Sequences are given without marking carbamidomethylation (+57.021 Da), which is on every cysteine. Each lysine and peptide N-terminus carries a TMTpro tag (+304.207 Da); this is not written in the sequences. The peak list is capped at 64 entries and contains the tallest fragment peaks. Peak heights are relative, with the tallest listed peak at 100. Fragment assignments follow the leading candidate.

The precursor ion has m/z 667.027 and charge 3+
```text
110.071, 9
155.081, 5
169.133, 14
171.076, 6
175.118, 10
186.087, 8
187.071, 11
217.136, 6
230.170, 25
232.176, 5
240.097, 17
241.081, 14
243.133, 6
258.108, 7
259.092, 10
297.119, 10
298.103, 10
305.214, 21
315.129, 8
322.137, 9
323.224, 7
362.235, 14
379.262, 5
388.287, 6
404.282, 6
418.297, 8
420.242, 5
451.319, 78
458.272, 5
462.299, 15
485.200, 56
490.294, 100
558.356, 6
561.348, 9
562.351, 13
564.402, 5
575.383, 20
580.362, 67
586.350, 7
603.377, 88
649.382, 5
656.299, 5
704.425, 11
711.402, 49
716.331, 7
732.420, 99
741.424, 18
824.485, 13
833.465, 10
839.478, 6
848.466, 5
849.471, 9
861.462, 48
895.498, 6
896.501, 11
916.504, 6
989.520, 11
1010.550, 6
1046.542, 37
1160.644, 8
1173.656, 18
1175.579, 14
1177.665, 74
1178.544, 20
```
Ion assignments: int. QG at 186.087; int. GE at 187.071; int. EQ-H2O at 240.097; int. EE-H2O at 241.081; int. IE at 243.133; int. EQ at 258.108; int. EE at 259.092; int. EQG-H2O at 297.119; whole tag at 305.214; int. EQG at 315.129; b1+ at 362.235; y1+ at 451.319; a2+ at 462.299; b2+ at 490.294; y2-H2O+ at 562.351; a3+ at 575.383; y2+ at 580.362; b3-NH3+ at 586.350; b3+ at 603.377; a4+ at 704.425; y3+ at 711.402; b4+ at 732.420; y4+ at 824.485; a5+ at 833.465; b5+ at 861.462; b6+ at 989.520; y6+ at 1010.550; b7+ at 1046.542; b8+ at 1175.579
Best match: GQIEEQGELMEK 99%
Elemental formula: C73[13C]14H145N17[15N]4O29S
Theoretical neutral mass: 1998.0589 Da
Share of listed intensity explained: 66%
Cleavages seen: 11 of 11
Precursor neutral mass: 1998.059 Da
Residues whose order the peaks leave open: none

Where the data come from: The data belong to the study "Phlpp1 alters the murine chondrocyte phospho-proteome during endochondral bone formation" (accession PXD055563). The sample material stems from Mus musculus. Sample conditions: material: chondrocytes; extract: total protein (unenriched); fraction: 03. The protein sample was treated with trypsin for digestion. Which instrument? Orbitrap Fusion Lumos.